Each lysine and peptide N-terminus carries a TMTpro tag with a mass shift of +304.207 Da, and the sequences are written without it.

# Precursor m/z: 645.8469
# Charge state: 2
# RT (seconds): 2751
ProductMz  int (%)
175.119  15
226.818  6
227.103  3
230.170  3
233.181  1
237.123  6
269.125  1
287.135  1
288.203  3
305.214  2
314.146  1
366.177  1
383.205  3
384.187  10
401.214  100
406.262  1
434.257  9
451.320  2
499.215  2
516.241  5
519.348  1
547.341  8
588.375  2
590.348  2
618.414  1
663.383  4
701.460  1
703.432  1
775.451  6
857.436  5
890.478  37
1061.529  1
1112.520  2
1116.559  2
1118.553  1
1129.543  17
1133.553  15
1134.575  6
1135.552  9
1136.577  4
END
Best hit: ELVEDPER, high
Elemental formula: C49[13C]7H92N12[15N]2O20; Calculated mass: 1289.6788 Da; Mass error: +0.4 ppm; Backbone bonds with an ion: 5 of 7; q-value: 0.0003; From protein: Dihydrolipoyllysine-residue succinyltransferase component of 2-oxoglutarate dehydrogenase complex (sucB, Q6MJP1); Residues the ladder does not order: V3-E4, P6-E7
Annotation:
401.214  y3+
890.478  b5+
175.119  y1+
384.187  y3-NH3+
434.257  b1+
547.341  b2+
775.451  b4+
516.241  y4+
857.436  y7+
227.103  internal PE
383.205  y3-H2O+
305.214  intact tag
499.215  y4-NH3+
406.262  a1+
287.135  y2-NH3+
519.348  a2+
618.414  a3+

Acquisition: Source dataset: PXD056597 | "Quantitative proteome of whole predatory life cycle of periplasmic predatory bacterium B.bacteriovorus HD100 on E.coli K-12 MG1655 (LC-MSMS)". The sample originates from Bdellovibrio bacteriovorus HD100. Recorded for this sample: strain: HD100 and K-12 MG1655; material: cell pellet; genotype: wild type; medium: Ca/HEPES buffer. The protein sample was treated with trypsin for digestion. Instrument of acquisition: Orbitrap Fusion Lumos.